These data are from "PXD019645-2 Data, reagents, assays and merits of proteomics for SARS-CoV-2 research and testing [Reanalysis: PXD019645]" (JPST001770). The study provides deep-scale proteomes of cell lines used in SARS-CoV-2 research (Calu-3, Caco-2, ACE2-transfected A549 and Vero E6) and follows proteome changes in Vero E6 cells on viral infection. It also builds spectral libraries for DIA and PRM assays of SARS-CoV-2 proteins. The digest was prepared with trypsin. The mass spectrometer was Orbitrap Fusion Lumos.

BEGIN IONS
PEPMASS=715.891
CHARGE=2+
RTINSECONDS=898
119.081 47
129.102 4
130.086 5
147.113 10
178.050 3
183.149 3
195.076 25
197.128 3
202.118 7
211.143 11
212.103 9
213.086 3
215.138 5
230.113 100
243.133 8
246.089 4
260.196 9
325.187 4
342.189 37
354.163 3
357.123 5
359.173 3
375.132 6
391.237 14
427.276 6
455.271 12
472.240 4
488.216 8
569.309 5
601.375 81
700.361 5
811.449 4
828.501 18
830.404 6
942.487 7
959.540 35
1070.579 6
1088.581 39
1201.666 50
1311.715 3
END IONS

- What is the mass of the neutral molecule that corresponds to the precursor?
  1429.767 Da, where the mass equals 2 times (m/z − 1.00728).

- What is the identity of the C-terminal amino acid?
  The residue is lysine (K).

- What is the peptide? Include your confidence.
  TQLEMNLPLMIK
Assignment confidence: firm, 99%

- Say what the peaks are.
  129.102: y1-H2O
130.086: y1-NH3
147.113: y1
183.149: int LP-CO
202.118: a2
211.143: int LP
212.103: b2-H2O
213.086: b2-NH3
215.138: int LE-CO
230.113: b2
243.133: int LE
246.089: int MN
260.196: y2
325.187: b3-H2O
357.123: int EMN-H2O
359.173: int MNL
375.132: int EMN
391.237: y3
455.271: int LPLM
472.240: b4
488.216: int LEMN
601.375: y5
828.501: y7
830.404: b7
959.540: y8
1070.579: y9-H2O
1088.581: y9
1201.666: y10
1311.715: y11-H2O

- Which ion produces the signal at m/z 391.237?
  Peak at m/z 391.237, assigned y3: the last 3 residues (MIK), charge 1+.

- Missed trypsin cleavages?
  Missed sites: 0.

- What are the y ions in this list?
  y1, y2, y3, y5, y7, y8, y9 and y10.

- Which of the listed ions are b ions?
  b2, b4 and b7.